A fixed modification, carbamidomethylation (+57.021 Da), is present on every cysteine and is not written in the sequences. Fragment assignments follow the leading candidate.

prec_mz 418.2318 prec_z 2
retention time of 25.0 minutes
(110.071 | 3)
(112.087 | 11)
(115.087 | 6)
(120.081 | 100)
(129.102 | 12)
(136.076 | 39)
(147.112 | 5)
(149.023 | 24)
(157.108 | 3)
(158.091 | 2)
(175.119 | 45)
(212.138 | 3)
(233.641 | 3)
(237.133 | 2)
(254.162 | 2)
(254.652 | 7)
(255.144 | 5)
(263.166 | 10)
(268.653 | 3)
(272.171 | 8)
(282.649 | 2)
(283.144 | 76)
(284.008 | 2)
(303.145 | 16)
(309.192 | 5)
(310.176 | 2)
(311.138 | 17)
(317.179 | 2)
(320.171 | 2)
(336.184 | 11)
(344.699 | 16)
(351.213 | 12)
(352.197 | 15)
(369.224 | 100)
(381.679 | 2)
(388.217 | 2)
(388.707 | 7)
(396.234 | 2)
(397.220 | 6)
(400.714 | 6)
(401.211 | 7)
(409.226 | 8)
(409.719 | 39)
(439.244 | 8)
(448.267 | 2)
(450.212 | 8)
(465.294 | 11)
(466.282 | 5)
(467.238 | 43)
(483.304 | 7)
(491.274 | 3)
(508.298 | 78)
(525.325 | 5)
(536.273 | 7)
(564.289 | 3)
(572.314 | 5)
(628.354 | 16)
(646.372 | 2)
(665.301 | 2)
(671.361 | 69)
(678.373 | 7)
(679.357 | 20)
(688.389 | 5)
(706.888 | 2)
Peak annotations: 112.09 [immonium R-NH3] | 120.08 [immonium F] | 136.08 [immonium Y] | 157.11 [y1-H2O] | 158.09 [y1-NH3] | 175.12 [y1] | 254.16 [y2-H2O] | 254.65 [y4-NH3++] | 255.14 [y2-NH3] | 263.17 [y4++] | 272.17 [y2] | 282.65 [b4++] | 283.14 [a2] | 311.14 [b2] | 320.17 [int YR] | 336.18 [y5-NH3++] | 344.70 [y5++] | 351.21 [y3-H2O] | 352.20 [y3-NH3] | 369.22 [y3] | 409.23 [precursor-H2O++] | 409.72 [precursor-NH3++] | 439.24 [a3] | 450.21 [b3-NH3] | 467.24 [b3] | 508.30 [y4-NH3] | 525.33 [y4] | 564.29 [b4] | 671.36 [y5-NH3] | 688.39 [y5]
Assignment: FYRPPR
Estimated confidence: 95%
Elemental formula: C40H58N12O8
Calculated monoisotopic mass: 834.4501 Da
Precursor mass error: -1.2 ppm
Share of listed intensity explained: 78%
Bond coverage: 5 of 5
Precursor neutral mass: 834.449 Da

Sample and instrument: Taxon: Homo sapiens. Peptide fragmentation: HCD.